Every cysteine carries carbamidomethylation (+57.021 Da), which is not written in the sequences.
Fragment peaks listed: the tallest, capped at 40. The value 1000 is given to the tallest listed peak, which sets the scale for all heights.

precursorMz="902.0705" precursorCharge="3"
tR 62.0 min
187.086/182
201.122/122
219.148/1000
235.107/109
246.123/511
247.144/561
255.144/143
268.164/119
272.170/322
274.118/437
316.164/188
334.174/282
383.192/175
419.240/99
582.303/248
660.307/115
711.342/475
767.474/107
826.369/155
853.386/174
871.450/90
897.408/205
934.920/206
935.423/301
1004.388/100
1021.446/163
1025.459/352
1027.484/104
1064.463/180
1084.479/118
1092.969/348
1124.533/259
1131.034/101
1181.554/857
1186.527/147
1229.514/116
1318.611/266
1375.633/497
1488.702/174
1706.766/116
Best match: VFSWGSGDYGCLGHGVQADEYFPR - high, 99%
Mods: only the fixed ones
Elemental formula: C122H166N32O37S
Calculated monoisotopic mass: 2703.1812 Da
Error: +3.1 ppm
Share of listed intensity explained: 83%
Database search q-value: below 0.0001
Taxon: Phaeodactylum tricornutum
Measured neutral mass: 2703.190 Da
Residues the ladder does not order: V1-F2, S6-D8, G10-C11, P23-R24
Fragment annotation: y2 (272.170), y3 (419.240), y4 (582.303), y5 (711.342), y6 (826.369), y7 (897.408), y8 (1025.459), y9 (1124.533), y10 (1181.554), y11 (1318.611), y12 (1375.633), y13 (1488.702), y15^2+ (853.386), y16^2+ (934.920), y19^2+ (1064.463), y20^2+ (1092.969), y22^2+ (1229.514), b2 (247.144), b3 (334.174), y2-NH3 (255.144), b3-H2O (316.164), a2 (219.148), internal FS (235.107), internal SW-CO (246.123), internal SW (274.118), y16^2+ isotope (935.423)

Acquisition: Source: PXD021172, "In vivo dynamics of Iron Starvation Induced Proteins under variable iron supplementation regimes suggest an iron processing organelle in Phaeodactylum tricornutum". The sample comes from Phaeodactylum tricornutum. Sample conditions: material: cells. Proteins were cut into peptides with trypsin. Acquisition instrument: Q Exactive Plus.